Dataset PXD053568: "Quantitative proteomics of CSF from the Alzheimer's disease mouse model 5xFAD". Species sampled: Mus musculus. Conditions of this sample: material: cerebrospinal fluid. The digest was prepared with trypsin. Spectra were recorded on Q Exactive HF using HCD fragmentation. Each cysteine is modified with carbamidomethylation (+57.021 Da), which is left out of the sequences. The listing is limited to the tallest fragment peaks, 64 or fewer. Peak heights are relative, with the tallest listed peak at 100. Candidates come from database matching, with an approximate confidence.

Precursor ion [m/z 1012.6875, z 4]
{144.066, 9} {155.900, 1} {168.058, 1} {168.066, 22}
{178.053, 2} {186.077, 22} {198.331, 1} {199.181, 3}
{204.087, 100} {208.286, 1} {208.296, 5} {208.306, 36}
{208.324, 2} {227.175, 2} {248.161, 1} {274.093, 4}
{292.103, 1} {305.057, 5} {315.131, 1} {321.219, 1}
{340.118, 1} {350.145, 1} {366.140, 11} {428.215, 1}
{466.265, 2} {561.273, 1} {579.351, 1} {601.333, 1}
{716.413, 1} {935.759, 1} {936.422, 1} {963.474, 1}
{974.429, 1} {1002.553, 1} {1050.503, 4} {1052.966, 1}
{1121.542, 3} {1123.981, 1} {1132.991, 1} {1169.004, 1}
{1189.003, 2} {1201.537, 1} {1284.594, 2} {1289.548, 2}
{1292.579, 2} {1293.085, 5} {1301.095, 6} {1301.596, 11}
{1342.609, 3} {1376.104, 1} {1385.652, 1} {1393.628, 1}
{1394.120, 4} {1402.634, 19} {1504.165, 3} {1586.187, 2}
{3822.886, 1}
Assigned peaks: 248.161 [y_2], 466.265 [y_4], 579.351 [y_5], 716.413 [y_6], 963.474 [y_8], 1050.503 [y_9], 1121.542 [y_10], 561.273 [y_10^2], 1284.594 [y_11], 1385.652 [y_12], 227.175 [b_2], 974.429 [b_9], 1132.991 [b_20-H2O^2], 1169.004 [b_21-NH3^2], 199.181 [a_2], 144.066 [HexNAc fragment oxonium], 168.066 [HexNAc-2H2O oxonium], 186.077 [HexNAc-H2O oxonium], 204.087 [HexNAc oxonium], 366.140 [HexHexNAc oxonium], 1301.095 [Y0^2], 1402.634 [Y1^2], 1504.165 [Y2^2], 315.131 [internal-DQA], 428.215 [internal-LDQA], 1301.596 [Y0^2 isotope]
Candidate: ILDQACGTDNQTYASSCHLFATK, glycosylated (about 1445 Da of glycan, composition uncertain), taking the precursor as the M+2 isotope peak 0.90
Neutral mass: 4046.721 Da